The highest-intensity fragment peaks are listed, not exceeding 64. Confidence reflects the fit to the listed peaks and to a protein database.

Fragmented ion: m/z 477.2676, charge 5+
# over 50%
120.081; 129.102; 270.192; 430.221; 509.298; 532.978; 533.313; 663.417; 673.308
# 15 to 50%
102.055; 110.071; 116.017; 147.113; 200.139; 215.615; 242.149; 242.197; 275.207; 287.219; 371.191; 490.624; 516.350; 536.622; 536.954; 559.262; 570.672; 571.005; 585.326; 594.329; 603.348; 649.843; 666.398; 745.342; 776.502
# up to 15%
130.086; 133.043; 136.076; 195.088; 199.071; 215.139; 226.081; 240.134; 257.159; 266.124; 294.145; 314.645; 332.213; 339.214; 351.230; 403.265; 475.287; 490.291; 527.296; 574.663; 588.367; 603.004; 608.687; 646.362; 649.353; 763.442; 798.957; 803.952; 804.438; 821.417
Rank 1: RLC[Carbamidomethyl]ENIAGHLKDAQIFIQKK
Match probability: 99%
Next best: n/a
Molecular formula: C105H176N32O29S | Monoisotopic mass: 2381.3002 Da | Precursor error: +0.6 ppm | Explained intensity: 71% | Bonds covered: 14 of 19 | Protein: Catalase (CAT, P04040) | Residues: 458-477 | Neutral mass: 2381.302 Da
Matched peaks: 147.113 [y1], 275.207 [y2], 403.265 [y3], 516.350 [y4], 663.417 [y5], 332.213 [y5++], 776.502 [y6], 666.398 [y11++], 490.291 [y12+++], 763.442 [y13++], 509.298 [y13+++], 798.957 [y14++], 532.978 [y14+++], 570.672 [y15+++], 608.687 [y16+++], 270.192 [b2], 430.221 [b3], 215.615 [b3++], 559.262 [b4], 673.308 [b5], 129.102 [y1-H2O], 130.086 [y1-NH3], 242.197 [a2], 195.088 [int(GH)], 242.149 [int(QI)], 257.159 [int(QK)], 266.124 [int(AGH)], 102.055 [imm. E], 110.071 [imm. H], 120.081 [imm. F], 133.043 [imm. C(cam)], 490.624 [y12+++ M+1], 533.313 [y14+++ M+1], 571.005 [y15+++ M+1]

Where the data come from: Material from Homo sapiens was analysed. Conditions of this sample: clinical group: acute myeloid leukemia; method: Q Exactive LC-MS/MS. Proteolytic enzyme: trypsin. Fragmentation method: HCD.